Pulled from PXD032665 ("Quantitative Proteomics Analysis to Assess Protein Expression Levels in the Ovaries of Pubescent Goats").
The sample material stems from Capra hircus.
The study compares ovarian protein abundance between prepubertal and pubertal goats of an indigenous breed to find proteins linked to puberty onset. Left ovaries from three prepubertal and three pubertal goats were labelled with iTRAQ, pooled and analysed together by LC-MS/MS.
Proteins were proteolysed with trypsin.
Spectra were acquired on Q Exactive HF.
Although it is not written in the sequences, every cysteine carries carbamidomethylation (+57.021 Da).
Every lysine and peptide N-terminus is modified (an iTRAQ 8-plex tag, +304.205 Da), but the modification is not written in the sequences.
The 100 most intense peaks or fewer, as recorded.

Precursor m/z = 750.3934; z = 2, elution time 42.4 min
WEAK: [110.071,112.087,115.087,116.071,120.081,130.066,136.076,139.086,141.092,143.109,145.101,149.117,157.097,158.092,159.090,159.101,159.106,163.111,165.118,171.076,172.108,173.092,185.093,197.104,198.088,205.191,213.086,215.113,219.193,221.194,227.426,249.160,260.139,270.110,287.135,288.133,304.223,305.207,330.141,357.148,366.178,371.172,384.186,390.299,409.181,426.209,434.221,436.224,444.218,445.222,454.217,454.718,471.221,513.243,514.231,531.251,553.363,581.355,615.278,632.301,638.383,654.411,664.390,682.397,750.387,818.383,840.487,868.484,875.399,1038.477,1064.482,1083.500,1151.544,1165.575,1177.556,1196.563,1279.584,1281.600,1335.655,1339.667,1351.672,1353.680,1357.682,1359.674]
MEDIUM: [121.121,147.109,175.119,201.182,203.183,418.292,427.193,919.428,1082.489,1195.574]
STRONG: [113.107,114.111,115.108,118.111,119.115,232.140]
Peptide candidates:
* LYTWTSPDGR (99%)
Monoisotopic mass: 1498.7723 Da
Error: -0.0 ppm
Matched intensity: 72%
Backbone bonds with an ion: 8 of 9
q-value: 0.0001
Source protein: p97Bcnt protein (p97bcnt, B6F238)
Residues: 434-443
Measured neutral mass: 1498.772 Da
Peak identities: 112.087 [imm R-NH3] | 113.107 [tag reporter] | 114.111 [tag reporter] | 115.108 [tag reporter] | 118.111 [tag reporter] | 119.115 [tag reporter] | 121.121 [tag reporter] | 136.076 [imm Y] | 157.097 [int(SP-CO)] | 158.092 [y1-NH3] | 159.090 [imm W] | 175.119 [y1] | 185.093 [int(SP)] | 213.086 [int(PD)] | 215.113 [y2-NH3] | 232.140 [y2] | 260.139 [int(TW-CO)] | 270.110 [int(PDG)] | 288.133 [int(TW)] | 330.141 [y3-NH3] | 390.299 [a1] | 418.292 [b1] | 426.209 [y4-H2O] | 427.193 [y4-NH3] | 444.218 [y4] | 445.222 [y4 isotope] | 513.243 [y5-H2O] | 514.231 [y5-NH3] | 531.251 [y5] | 553.363 [a2] | 581.355 [b2] | 615.278 [y6-NH3] | 632.301 [y6] | 654.411 [a3] | 664.390 [b3-H2O] | 682.397 [b3] | 750.387 [precursor++] | 818.383 [y7] | 840.487 [a4] | 868.484 [b4] | 919.428 [y8] | 1064.482 [y9-H2O] | 1082.489 [y9] | 1083.500 [y9 isotope]